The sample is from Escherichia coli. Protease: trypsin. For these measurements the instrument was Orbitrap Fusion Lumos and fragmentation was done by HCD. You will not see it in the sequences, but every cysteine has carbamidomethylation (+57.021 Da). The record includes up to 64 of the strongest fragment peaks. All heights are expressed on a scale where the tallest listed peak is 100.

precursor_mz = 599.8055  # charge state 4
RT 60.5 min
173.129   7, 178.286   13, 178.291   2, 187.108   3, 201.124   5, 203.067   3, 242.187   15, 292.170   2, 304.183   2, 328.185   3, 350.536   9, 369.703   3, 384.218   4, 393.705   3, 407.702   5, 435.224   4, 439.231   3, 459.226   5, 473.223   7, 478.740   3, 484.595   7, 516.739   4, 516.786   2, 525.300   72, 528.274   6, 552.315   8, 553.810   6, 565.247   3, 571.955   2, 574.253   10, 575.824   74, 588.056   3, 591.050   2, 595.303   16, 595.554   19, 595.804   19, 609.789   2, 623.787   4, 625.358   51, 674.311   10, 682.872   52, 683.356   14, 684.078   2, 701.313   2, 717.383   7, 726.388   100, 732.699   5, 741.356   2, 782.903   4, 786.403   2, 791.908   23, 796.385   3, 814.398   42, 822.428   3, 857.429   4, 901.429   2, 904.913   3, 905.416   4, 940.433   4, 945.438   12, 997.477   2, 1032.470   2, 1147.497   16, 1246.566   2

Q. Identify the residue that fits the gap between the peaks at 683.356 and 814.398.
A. The observed gap, 131.042, agrees with the residue mass of methionine (M), 131.040.

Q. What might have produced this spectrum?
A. SLTHLMMMSDVTPIYFRPTR
Confidence: 0.99

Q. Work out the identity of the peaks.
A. 726.388 y12²⁺, 575.824 y9²⁺, 525.300 y8²⁺, 682.872 y11²⁺, 625.358 y10²⁺, 814.398 b7, 791.908 y13²⁺, 595.804 precursor-NH3⁴⁺ isotope, 595.554 precursor-NH3⁴⁺, 1147.497 b10, 595.303 precursor-H2O⁴⁺, 683.356 b6, 945.438 b8, 574.253 b10²⁺, 674.311 b12²⁺, 350.536 y8³⁺, 552.315 b5, 484.595 y12³⁺, 717.383 y12-H2O²⁺, 473.223 b8²⁺, 173.129 a2, 528.274 y13³⁺, 407.702 b7²⁺, 201.124 b2, 732.699 y18³⁺, 384.218 y9³⁺, 857.429 y14²⁺, 782.903 y13-H2O²⁺, 516.739 b9²⁺, 623.787 b11²⁺, 565.247 b10-H2O²⁺, 822.428 y6-NH3, 796.385 b7-H2O, 203.067 internal SD, 439.231 b4, 1032.470 b9, 786.403 a7, 516.786 y8-NH3²⁺, 1246.566 b11, 571.955 y14³⁺

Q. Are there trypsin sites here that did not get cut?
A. None.

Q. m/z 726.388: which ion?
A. The ion at m/z 726.388 is y12²⁺, corresponding to the last 12 residues (SDVTPIYFRPTR), charge 2+.

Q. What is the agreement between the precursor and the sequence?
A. Theory gives m/z 599.8035; the error is then +3.3 ppm.